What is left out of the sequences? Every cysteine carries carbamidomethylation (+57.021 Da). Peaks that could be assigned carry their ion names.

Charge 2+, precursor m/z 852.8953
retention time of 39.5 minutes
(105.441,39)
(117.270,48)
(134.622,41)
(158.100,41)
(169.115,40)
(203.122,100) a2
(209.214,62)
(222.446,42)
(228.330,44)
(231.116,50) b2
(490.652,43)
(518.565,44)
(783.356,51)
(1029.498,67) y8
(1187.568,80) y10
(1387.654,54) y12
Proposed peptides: {"MVSEAGTGFCFNTKR": "90%"}
Elemental formula: C72H113N21O23S2 | Precursor mass error: +0.1 ppm | Explained intensity: 42% | Backbone bonds with an ion: 4 of 14 | Measured neutral mass: 1703.776 Da | Order taken from the database: M1-V2, E4-A5, G6-T7, G8-R15

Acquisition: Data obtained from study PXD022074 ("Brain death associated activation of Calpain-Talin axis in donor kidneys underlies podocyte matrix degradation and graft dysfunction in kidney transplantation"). Taxonomy: Homo sapiens. Sample conditions: run type: fraction series; material: kidney cortex biopsy, pooled; fraction: gel slice 24. Digestion of the proteins employed trypsin. Run on Q Exactive HF.